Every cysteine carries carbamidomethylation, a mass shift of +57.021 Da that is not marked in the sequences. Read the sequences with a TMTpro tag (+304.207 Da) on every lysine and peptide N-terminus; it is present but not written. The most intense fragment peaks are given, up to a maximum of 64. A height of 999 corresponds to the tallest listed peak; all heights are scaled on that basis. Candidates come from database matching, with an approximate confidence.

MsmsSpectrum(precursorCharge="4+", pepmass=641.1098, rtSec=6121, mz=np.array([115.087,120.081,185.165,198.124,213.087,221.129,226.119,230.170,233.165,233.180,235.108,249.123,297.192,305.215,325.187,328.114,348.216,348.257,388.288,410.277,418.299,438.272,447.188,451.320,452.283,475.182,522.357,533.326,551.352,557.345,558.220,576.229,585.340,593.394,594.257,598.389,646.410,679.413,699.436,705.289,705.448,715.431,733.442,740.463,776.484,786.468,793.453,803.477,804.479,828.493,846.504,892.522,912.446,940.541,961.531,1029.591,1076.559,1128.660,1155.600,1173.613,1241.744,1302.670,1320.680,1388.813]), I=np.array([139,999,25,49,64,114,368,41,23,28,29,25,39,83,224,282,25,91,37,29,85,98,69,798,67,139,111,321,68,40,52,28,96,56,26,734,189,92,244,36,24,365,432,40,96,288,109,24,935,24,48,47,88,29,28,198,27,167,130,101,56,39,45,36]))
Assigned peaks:
451.320: y1 +K
598.389: y2 +F
699.436: y3 +T
846.504: y4 +F
961.531: y5 +D
1076.559: y6 +D
1173.613: y7 +P
1320.680: y8 +F
418.299: b1 +L
533.326: b2 +D
646.410: b3 +I
733.442: b4 +S
804.479: b5 +A
1029.591: b7 +PQ
1128.660: b8 +V
1241.744: b9 +I
1388.813: b10 +F
828.493: y4-H2O
1155.600: y7-H2O
1302.670: y8-H2O
715.431: b4-H2O
786.468: b5-H2O
705.448: a4
776.484: a5
198.124: int(PQ-CO)
213.087: int(PD)
221.129: int(FT-CO)
226.119: int(PQ)
249.123: int(FT)
325.187: int(PQV)
328.114: int(PDD)
438.272: int(PQVI)
475.182: int(FPDD)
576.229: int(PDDFT)
585.340: int(PQVIF)
120.081: imm. F
305.215: cleaved tag
Possible peptides:
  LDISAPQVIFPDDFTFK - almost certain
Molecular formula: C109[13C]14H187N21[15N]4O33 | Precursor error: +1.0 ppm | Bonds covered: 15 of 16 | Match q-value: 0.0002 | Stretches of unproven order: P6-Q7

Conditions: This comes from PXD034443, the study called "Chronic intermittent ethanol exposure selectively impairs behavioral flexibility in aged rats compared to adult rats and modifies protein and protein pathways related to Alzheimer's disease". Organism(s): Rattus norvegicus. Sample conditions: material: hippocampus; time: aged (70 weeks old at start); tmt mix: ethanol gavage and water gavage rats; fraction: 9. The protease here was trypsin. Mass spectrometer used: Q Exactive HF.